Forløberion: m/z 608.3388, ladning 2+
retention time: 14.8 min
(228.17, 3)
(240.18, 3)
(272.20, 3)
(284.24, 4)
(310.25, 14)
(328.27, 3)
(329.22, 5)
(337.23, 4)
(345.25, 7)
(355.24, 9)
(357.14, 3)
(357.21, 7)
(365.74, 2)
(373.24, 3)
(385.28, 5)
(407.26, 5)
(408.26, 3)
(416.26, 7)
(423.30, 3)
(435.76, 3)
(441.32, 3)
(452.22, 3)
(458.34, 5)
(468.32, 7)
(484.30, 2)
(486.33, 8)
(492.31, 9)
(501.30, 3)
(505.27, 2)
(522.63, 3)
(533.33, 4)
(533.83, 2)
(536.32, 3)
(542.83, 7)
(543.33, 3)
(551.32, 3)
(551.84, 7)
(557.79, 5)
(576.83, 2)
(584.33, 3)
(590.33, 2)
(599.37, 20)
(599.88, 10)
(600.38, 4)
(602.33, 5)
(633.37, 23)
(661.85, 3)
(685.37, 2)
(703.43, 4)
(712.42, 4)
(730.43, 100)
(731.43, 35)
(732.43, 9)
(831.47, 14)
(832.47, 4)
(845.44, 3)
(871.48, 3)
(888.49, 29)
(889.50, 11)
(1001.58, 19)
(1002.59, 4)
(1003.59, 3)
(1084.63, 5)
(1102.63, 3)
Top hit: ITLGTPPQNFK (0.99)
Modified residues: none
Molecular formula: C56H90N14O16
Error: -2.4 ppm
Matched intensity: 70%
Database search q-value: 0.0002
Taxon: Saccharomyces cerevisiae
Measured neutral mass: 1214.663 Da
Cleavage: one end was not made by the enzyme
Residues the ladder does not order: N9-K11
Labelled peaks: 310.25 is b3-H2O, 328.27 is b3, 365.74 is y6^2+, 385.28 is b4, 408.26 is y3, 416.26 is y7^2+, 458.34 is a5, 468.32 is b5-H2O, 486.33 is b5, 492.31 is y9-H2O^2+, 501.30 is y9^2+, 536.32 is y4, 551.84 is y10^2+, 599.37 is precursor-H2O^2+, 633.37 is y5, 712.42 is y6-H2O, 730.43 is y6, 731.43 is y6 isotope, 831.47 is y7, 832.47 is y7 isotope, 871.48 is y8-NH3, 888.49 is y8, 889.50 is y8 isotope, 1001.58 is y9, 1002.59 is y9 isotope, 1084.63 is y10-H2O, 1102.63 is y10

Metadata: The sample was taken from Saccharomyces cerevisiae. Sample conditions: strain: BY4741; material: isolated vacuoles; genotype: wild type; time: stationary phase. For digestion, trypsin was used. Fragment masses are of low resolution, good to about 0.5 m/z.